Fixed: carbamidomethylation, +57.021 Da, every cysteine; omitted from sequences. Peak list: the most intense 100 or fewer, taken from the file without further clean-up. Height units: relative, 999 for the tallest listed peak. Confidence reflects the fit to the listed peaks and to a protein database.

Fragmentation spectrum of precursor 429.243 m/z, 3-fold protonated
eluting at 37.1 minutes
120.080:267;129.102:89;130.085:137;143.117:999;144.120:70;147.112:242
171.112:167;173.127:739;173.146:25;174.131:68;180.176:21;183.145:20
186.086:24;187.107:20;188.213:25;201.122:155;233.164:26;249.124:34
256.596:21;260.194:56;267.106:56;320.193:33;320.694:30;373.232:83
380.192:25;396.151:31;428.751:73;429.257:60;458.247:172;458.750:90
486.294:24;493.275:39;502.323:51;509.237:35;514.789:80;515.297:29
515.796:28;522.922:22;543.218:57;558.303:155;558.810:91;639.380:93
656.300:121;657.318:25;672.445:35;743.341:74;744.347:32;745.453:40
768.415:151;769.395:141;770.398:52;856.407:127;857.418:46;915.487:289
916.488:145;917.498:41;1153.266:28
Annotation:
y1 +K 147.112
y2 +I 260.194
y4 +EL 502.323
y5 +H 639.380
y5^2 320.193
y6 +E 768.415
y7 +F 915.487
y7^2 458.247
y8^2 +L 514.789
y9^2 +S 558.303
b2 +AV 171.112
y1-H2O 129.102
y1-NH3 130.085
a2 143.117
int SL-CO 173.127
int VS 187.107
int SL 201.122
int EH 267.106
int HEL 380.192
int EHE 396.151
int HELI 493.275
int FEHE 543.218
imm. F 120.080
a2+i 144.120
int SL-CO+i 174.131
y7^2+i 458.750
y9^2+i 558.810
y7+i 916.488
y7+2i 917.498
Leading candidate: AVSLFEHELIK - 99%
Modified residues: none
Chemical formula: C60H96N14O17
Monoisotopic mass: 1284.7078 Da
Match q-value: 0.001
Precursor neutral mass: 1284.707 Da
Order taken from the database: A1-V2, E8-L9

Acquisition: Cleavage enzyme: trypsin. Acquisition details: instrument Orbitrap Exploris 480, fragmentation HCD.